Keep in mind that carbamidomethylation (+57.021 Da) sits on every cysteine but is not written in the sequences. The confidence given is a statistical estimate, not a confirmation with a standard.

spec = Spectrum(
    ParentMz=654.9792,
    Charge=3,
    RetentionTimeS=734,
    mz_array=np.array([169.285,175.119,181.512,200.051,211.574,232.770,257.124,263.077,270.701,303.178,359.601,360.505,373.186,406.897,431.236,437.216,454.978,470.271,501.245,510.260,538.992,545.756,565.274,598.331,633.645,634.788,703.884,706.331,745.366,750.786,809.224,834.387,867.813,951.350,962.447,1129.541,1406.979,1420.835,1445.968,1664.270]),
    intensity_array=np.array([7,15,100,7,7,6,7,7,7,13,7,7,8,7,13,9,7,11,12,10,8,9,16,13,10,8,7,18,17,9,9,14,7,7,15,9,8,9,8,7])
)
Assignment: LRAEQM[+15.9949]QQQQM[+15.9949]QQQR (near certain)
Precursor mass error: -0.1 ppm | Matched intensity: 44% | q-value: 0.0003 | From protein: Uncharacterized protein (CHLRE_06g278950v5, A0A2K3DPL3) | Residues: 648-662 | Precursor neutral mass: 1961.916 Da | Residues whose order the peaks leave open: L1-E4, M11-Q12
Interpreted peaks: 175.119 y1 | 257.124 int QQ | 303.178 y2 | 373.186 b6^2 | 431.236 y3 | 437.216 b7^2 | 470.271 b4 | 501.245 b8^2 | 545.756 y8^2 | 565.274 b9^2 | 598.331 b5 | 633.645 precursor-CH4SO^3 | 706.331 y5 | 745.366 b6 | 834.387 y6 | 962.447 y7 | 1129.541 b9

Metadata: The sample was taken from Chlamydomonas reinhardtii. Recorded for this sample: strain: CC-4422 (dhc1b-3, mt+); genotype: dhc1b-3 temperature-sensitive dynein-2 heavy chain mutant; material: cilia; treatment: 34 °C for 10 hours, in situ DSSO cross-linking; medium: Tris-acetate-phosphate (TAP); extract: DSSO cross-linked peptides, size exclusion chromatography fraction; fraction: SEC B12. The protease here was trypsin. MS/MS acquired on Orbitrap Eclipse.